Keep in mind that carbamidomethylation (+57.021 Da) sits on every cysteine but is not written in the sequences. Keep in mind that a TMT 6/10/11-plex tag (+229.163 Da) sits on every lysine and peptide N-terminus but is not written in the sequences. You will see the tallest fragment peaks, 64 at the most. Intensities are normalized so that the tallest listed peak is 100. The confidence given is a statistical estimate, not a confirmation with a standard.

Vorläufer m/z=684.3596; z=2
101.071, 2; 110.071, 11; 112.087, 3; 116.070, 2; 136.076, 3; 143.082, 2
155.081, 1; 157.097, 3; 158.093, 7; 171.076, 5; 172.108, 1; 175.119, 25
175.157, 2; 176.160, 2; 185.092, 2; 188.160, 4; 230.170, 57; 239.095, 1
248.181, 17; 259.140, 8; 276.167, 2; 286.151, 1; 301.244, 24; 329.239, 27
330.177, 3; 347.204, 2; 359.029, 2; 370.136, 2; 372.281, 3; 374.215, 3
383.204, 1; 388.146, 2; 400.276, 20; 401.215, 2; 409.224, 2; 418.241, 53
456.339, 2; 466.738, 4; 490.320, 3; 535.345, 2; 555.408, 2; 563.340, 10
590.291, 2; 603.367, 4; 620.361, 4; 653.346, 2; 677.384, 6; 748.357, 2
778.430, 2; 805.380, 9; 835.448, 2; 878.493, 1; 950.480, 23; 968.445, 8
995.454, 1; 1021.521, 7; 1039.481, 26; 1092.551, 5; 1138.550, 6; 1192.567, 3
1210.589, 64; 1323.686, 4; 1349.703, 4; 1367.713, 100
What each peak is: y1 = 175.119, y2 = 276.167, y3 = 347.204, y4 = 418.241, y6 = 590.291, y8 = 748.357, y9 = 805.380, y10 = 968.445, y11 = 1039.481, b1 = 329.239, b2 = 400.276, b3 = 563.340, b4 = 620.361, b5 = 677.384, b6 = 778.430, b7 = 835.448, b8 = 950.480, b9 = 1021.521, b10 = 1092.551, y1-NH3 = 158.093, y2-NH3 = 259.140, y3-NH3 = 330.177, y4-NH3 = 401.215, a1 = 301.244, a2 = 372.281, a3 = 535.345, prec = 1367.713, internal AA = 143.082, imm R-NH3 = 112.087, imm Y = 136.076, whole tag = 230.170
Hits:
1. VAYGGTGDAATR 99%
PTMs: only the fixed ones
Calculated mass: 1366.7044 Da
Taxon: Homo sapiens
Measured neutral mass: 1366.705 Da
Order not shown by the fragments: none

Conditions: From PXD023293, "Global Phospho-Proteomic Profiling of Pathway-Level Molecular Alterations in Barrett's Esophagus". Organism(s): Homo sapiens. The sample: material: esophageal biopsy; multiplexed: Barrett's esophagus, paired adjacent normal and non-Barrett's control biopsies. Proteolysis was carried out with trypsin. Mass spectrometer used: Q Exactive HF-X. Where isotope peaks gave a fragment's charge, it was converted to its singly charged m/z.